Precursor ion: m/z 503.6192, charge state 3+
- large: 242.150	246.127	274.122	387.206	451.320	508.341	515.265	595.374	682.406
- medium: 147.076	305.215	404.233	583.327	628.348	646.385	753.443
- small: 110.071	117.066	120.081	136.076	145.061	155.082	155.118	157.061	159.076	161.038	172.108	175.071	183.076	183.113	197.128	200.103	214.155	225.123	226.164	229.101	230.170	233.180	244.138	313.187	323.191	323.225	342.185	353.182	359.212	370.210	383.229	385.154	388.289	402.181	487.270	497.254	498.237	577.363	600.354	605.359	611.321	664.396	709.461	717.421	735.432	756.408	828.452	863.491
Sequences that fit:
1) C[Carbamidomethyl]LLQIQASSGK[TMTpro]: 0.99
Mods: carbamidomethylation on C1 and a TMTpro tag on K11; Chemical formula: C58[13C]7H114N16[15N]2O20S; Calculated monoisotopic mass: 1507.8353 Da; Precursor mass error: +0.3 ppm; Share of listed intensity explained: 80%; Neutral mass: 1507.836 Da; Order taken from the database: C1-L2
Explained peaks: {"SG-CO internal": 117.066, "SG internal": 145.061, "SS-CO internal": 147.076, "SS-H2O internal": 157.061, "AS internal": 159.076, "QA-CO internal": 172.108, "SS internal": 175.071, "QA internal": 200.103, "LQ-CO internal": 214.155, "y(1)^2": 226.164, "LQ internal": 242.150, "a(2)": 246.127, "b(2)": 274.122, "tag ion": 305.215, "IQA internal": 313.187, "a(3)": 359.212, "QIQ internal": 370.210, "b(3)": 387.206, "y(1)": 451.320, "a(4)": 487.270, "b(4)-H2O": 497.254, "b(4)-NH3": 498.237, "y(2)": 508.341, "b(4)": 515.265, "y(3)-H2O": 577.363, "y(3)": 595.374, "a(5)": 600.354, "b(5)-NH3": 611.321, "b(5)": 628.348, "y(4)-H2O": 664.396, "y(4)": 682.406, "y(5)-H2O": 735.432, "y(5)": 753.443, "b(6)": 756.408, "y(6)-H2O": 863.491}

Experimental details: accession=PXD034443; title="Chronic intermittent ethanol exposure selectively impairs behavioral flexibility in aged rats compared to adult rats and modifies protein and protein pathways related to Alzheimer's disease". Source organism: Rattus norvegicus. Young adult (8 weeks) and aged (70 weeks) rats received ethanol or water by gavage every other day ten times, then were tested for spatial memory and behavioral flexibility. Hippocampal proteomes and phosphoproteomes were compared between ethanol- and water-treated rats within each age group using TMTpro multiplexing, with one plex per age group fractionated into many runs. Digested with trypsin. Instrument for these spectra: Q Exactive HF.